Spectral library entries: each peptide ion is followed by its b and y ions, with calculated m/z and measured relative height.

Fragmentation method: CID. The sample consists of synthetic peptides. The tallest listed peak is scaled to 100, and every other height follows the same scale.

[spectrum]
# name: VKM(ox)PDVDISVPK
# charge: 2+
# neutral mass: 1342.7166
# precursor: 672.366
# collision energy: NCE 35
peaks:
• (228.17,15) [b2]
• (244.17,14) [y2]
• (343.23,2) [y3]
• (375.21,21) [b3]
• (379.23,1) [y7²⁺]
• (401.19,1) [b7²⁺]
• (430.27,4) [y4]
• (472.26,2) [b4]
• (485.27,4) [y9²⁺]
• (501.25,3) [b9²⁺]
• (543.35,20) [y5]
• (558.78,38) [y10²⁺]
• (587.29,8) [b5]
• (622.83,18) [y11²⁺]
• (658.38,12) [y6]
• (686.35,3) [b6]
• (757.45,7) [y7]
• (801.38,10) [b7]
• (872.47,2) [y8]
• (914.47,6) [b8]
• (969.53,100) [y9]
• (1001.50,3) [b9]
• (1100.57,32) [b10]
• (1116.56,43) [y10]
• (1197.62,5) [b11]

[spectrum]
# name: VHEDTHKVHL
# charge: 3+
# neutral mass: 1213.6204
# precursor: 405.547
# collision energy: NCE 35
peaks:
• (132.10,2) [y1]
• (135.08,1) [y2²⁺]
• (237.13,24) [b2]
• (241.11,1) [b4²⁺]
• (248.67,1) [y4²⁺]
• (269.16,3) [y2]
• (317.20,5) [y5²⁺]
• (360.16,4) [b6²⁺]
• (367.72,100) [y6²⁺]
• (368.23,34) [y3]
• (424.21,8) [b7²⁺]
• (425.23,3) [y7²⁺]
• (473.74,1) [b8²⁺]
• (481.20,69) [b4]
• (489.75,34) [y8²⁺]
• (496.32,10) [y4]
• (542.27,16) [b9²⁺]
• (558.28,18) [y9²⁺]
• (582.25,2) [b5]
• (633.38,1) [y5]
• (719.31,1) [b6]
• (734.43,1) [y6]
• (847.41,1) [b7]
• (849.46,1) [y7]
• (946.47,1) [b8]
• (978.50,1) [y8]

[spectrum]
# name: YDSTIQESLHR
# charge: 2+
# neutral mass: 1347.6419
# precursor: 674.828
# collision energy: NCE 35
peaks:
• (279.10,6) [b2]
• (312.18,17) [y2]
• (321.17,4) [y5²⁺]
• (366.13,5) [b3]
• (385.20,2) [y6²⁺]
• (425.26,15) [y3]
• (441.74,13) [y7²⁺]
• (467.18,3) [b4]
• (492.27,8) [y8²⁺]
• (512.29,47) [y4]
• (535.78,83) [y9²⁺]
• (580.26,7) [b5]
• (587.77,4) [b10²⁺]
• (593.30,14) [y10²⁺]
• (641.34,42) [y5]
• (708.32,2) [b6]
• (769.40,100) [y6]
• (837.36,4) [b7]
• (882.48,35) [y7]
• (924.39,13) [b8]
• (983.53,11) [y8]
• (1037.48,5) [b9]
• (1070.56,15) [y9]
• (1174.54,16) [b10]
• (1185.59,2) [y10]

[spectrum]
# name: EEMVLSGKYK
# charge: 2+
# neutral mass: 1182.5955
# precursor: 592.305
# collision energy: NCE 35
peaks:
• (259.09,14) [b2]
• (291.67,1) [y5²⁺]
• (310.18,11) [y2]
• (348.21,1) [y6²⁺]
• (390.13,14) [b3]
• (397.74,3) [y7²⁺]
• (438.27,3) [y3]
• (463.26,34) [y8²⁺]
• (489.20,9) [b4]
• (495.29,23) [y4]
• (527.78,11) [y9²⁺]
• (582.32,54) [y5]
• (602.29,3) [b5]
• (689.32,3) [b6]
• (695.41,100) [y6]
• (746.34,2) [b7]
• (794.48,35) [y7]
• (874.43,3) [b8]
• (925.52,32) [y8]
• (1037.50,12) [b9]
• (1054.56,1) [y9]

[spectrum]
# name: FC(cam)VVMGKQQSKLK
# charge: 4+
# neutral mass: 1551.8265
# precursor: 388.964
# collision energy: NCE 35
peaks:
• (130.10,2) [y3³⁺]
• (147.11,2) [y1]
• (159.11,1) [y4³⁺]
• (238.17,1) [y4²⁺]
• (260.20,11) [y2]
• (287.18,1) [y7³⁺]
• (302.19,1) [y5²⁺]
• (306.19,4) [y8³⁺]
• (308.11,22) [b2]
• (349.87,12) [y9³⁺]
• (366.22,3) [y6²⁺]
• (382.89,1) [y10³⁺]
• (407.17,15) [b3]
• (415.92,52) [y11³⁺]
• (430.27,3) [y7²⁺]
• (431.89,1) [b11³⁺]
• (458.78,100) [y8²⁺]
• (469.26,93) [y12³⁺]
• (469.58,93) [b12³⁺]
• (475.73,15) [b8²⁺]
• (506.24,21) [b4]
• (524.30,89) [y9²⁺]
• (539.76,1) [b9²⁺]
• (573.84,66) [y10²⁺]
• (583.28,1) [b10²⁺]
• (603.38,2) [y5]
• (623.37,2) [y11²⁺]
• (637.28,1) [b5]
• (647.33,1) [b11²⁺]
• (694.31,1) [b6]
• (731.44,3) [y6]
• (822.40,1) [b7]
• (859.54,1) [y7]
• (916.56,1) [y8]
• (950.46,1) [b8]

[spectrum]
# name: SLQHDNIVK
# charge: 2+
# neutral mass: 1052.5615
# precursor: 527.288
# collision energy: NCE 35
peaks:
• (147.11,1) [y1]
• (201.12,58) [b2]
• (237.16,7) [y4²⁺]
• (246.18,52) [y2]
• (291.14,3) [b5²⁺]
• (329.18,12) [b3]
• (348.16,4) [b6²⁺]
• (359.27,10) [y3]
• (363.20,10) [y6²⁺]
• (427.23,30) [y7²⁺]
• (454.24,5) [b8²⁺]
• (466.24,18) [b4]
• (473.31,56) [y4]
• (483.77,40) [y8²⁺]
• (581.27,23) [b5]
• (588.34,38) [y5]
• (695.31,7) [b6]
• (725.39,100) [y6]
• (808.39,44) [b7]
• (853.45,35) [y7]
• (907.46,65) [b8]